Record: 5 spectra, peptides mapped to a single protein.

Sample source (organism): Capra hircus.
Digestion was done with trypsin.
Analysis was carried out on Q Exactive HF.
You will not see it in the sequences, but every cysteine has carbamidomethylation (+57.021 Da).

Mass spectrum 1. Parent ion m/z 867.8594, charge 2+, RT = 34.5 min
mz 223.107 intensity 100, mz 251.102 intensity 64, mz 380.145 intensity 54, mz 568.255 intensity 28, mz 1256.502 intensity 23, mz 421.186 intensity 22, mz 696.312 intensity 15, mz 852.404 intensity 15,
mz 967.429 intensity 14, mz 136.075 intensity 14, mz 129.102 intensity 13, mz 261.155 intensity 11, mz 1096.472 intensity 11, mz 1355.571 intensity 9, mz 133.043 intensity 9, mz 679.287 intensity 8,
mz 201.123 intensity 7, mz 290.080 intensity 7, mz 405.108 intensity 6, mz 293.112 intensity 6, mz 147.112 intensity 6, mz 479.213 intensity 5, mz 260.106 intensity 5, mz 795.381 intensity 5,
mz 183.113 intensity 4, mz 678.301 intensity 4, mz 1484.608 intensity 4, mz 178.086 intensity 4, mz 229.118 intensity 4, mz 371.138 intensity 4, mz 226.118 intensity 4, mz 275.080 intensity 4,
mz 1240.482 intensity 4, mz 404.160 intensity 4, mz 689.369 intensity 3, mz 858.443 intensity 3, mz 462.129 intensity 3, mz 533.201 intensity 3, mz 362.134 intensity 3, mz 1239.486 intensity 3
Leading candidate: SYEVCEDGVQFCNK
Estimated confidence: near certain, 99%
Peak assignments: a2 223.11, b2 251.10, b3 380.15, y4 568.26, y10 1256.50, y3 421.19, y5 696.31, y7 852.40, y8 967.43, Y immonium 136.08, y1-18 129.10, y2 261.16, y9 1096.47, y11 1355.57, C(cam) immonium 133.04, y5-17 679.29, internal EV-28 201.12, internal CE 290.08, internal CED 405.11, internal YE 293.11, y1 147.11, b4 479.21, internal VC 260.11, y6 795.38, y12 1484.61, internal EV 229.12, internal CN 275.08, y10-17 isotope 1240.48, y3-17 404.16, internal CEDG 462.13, b3-18 362.13, y10-17 1239.49

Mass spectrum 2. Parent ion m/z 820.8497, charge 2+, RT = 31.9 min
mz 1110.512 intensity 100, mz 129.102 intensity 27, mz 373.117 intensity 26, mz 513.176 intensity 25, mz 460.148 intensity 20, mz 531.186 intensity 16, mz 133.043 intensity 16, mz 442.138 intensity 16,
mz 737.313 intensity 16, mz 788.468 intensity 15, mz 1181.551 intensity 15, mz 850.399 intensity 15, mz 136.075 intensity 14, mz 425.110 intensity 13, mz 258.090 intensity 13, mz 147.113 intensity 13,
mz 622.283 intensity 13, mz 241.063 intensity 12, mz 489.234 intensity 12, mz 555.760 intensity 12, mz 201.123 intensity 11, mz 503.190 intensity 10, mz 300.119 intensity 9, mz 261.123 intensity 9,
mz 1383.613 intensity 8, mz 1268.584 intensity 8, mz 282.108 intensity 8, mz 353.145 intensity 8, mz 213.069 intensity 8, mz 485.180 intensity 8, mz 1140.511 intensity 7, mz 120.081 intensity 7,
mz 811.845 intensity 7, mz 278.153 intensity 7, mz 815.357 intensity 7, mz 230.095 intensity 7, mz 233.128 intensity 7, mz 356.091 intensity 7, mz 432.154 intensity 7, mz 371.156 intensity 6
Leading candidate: CPDSAPYLDENTMK
Estimated confidence: near certain, 99%
Peak assignments: y9 1110.51, y1-18 129.10, b3 373.12, b5-18 513.18, b4 460.15, b5 531.19, a1 133.04, b4-18 442.14, y6 737.31, y10 1181.55, y7 850.40, Y immonium 136.08, b2 258.09, y1 147.11, y5 622.28, internal PYLD 489.23, y9(2+) 555.76, a5 503.19, internal PDS 300.12, internal PY 261.12, y12 1383.61, y11 1268.58, internal PDS-18 282.11, prec-18(2+) 811.85, y2 278.15, a2 230.10, internal PY-28 233.13, a4 432.15, internal PDSA 371.16

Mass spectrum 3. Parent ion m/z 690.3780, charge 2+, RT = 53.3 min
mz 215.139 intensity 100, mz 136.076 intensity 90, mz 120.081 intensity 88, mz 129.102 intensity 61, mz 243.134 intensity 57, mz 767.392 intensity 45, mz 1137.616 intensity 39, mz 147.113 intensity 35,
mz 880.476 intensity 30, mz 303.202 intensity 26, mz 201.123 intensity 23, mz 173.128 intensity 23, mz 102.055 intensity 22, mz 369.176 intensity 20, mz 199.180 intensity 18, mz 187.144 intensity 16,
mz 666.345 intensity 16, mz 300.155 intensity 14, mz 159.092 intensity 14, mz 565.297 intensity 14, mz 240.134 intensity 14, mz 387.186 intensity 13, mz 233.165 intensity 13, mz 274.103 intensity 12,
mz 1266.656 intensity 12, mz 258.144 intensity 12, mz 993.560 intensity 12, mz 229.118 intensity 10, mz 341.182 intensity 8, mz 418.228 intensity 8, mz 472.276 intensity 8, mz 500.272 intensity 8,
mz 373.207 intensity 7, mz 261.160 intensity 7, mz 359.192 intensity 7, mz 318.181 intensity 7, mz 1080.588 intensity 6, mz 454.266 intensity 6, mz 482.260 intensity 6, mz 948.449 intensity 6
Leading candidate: IEGSLITTFDGVK
Estimated confidence: near certain, 99%
Peak assignments: a2 215.14, F immonium 120.08, y1-18 129.10, b2 243.13, y7 767.39, y11 1137.62, y1 147.11, y8 880.48, y3 303.20, internal SL 201.12, internal SL-28 173.13, E immonium 102.06, b4-18 369.18, y6 666.35, b3 300.16, y5 565.30, internal GSL-18 240.13, b4 387.19, internal EGS 274.10, y12 1266.66, internal GSL 258.14, y9 993.56, y4 418.23, a5 472.28, b5 500.27, a4 359.19, y10 1080.59, b5-18 482.26

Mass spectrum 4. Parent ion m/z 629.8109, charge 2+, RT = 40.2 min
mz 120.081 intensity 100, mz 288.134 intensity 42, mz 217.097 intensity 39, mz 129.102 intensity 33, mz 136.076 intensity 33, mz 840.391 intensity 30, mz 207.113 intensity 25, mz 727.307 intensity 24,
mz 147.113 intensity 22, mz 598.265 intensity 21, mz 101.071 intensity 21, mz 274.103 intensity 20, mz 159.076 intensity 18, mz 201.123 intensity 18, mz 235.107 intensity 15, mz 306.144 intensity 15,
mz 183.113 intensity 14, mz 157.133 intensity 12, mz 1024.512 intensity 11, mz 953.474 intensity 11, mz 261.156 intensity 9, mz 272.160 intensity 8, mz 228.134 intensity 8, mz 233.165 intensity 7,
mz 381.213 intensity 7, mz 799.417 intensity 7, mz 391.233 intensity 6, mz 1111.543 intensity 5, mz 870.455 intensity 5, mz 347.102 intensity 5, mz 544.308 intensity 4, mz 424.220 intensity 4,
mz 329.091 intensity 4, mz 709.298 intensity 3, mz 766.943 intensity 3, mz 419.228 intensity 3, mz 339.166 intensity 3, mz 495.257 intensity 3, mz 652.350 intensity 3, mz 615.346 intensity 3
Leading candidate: FSALLEGCYAK
Estimated confidence: near certain, 99%
Peak assignments: F immonium 120.08, b3-18 288.13, b2-18 217.10, y1-18 129.10, Y immonium 136.08, y7 840.39, a2 207.11, y6 727.31, y1 147.11, y5 598.27, internal SA 159.08, y2-17 201.12, b2 235.11, b3 306.14, y9 1024.51, y8 953.47, internal SAL 272.16, y3 381.21, a4 391.23, y10 1111.54, internal EGC 347.10, internal EGC-18 329.09, y6-18 709.30, b4 419.23

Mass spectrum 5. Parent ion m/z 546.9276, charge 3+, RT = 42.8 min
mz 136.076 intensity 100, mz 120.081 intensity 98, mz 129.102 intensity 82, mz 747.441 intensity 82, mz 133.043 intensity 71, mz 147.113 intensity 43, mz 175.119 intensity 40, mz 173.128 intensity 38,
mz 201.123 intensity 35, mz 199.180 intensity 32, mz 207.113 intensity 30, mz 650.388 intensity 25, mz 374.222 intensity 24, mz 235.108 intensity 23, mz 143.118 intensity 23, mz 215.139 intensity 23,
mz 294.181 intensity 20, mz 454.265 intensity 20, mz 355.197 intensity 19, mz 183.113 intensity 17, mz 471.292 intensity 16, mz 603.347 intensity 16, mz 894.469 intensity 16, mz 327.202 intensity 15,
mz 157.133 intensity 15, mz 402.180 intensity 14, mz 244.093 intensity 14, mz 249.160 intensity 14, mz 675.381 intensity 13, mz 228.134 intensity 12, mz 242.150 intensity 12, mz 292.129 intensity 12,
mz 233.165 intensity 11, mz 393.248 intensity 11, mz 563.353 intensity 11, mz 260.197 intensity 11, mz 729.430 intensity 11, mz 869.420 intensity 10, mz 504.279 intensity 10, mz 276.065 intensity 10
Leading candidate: AGLCDQSCPSGLVFK
Estimated confidence: near certain, 99%
Peak assignments: F immonium 120.08, y1-18 129.10, y7 747.44, C(cam) immonium 133.04, y1 147.11, y6 650.39, y7(2+) 374.22, y2 294.18, internal PSGLV 454.27, internal PSGL 355.20, b4 402.18, b3 242.15, y3 393.25, y5 563.35, y7-18 729.43

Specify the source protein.
VWFD domain-containing protein (A0A8C2NQE2).

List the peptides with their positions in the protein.
SYEVCEDGVQFCNK (187-200), IEGSLITTFDGVK (369-381), AGLCDQSCPSGLVFK (550-564), FSALLEGCYAK (999-1009), CPDSAPYLDENTMK (1010-1023).

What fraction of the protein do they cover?
Coverage 6% (67/1077 residues).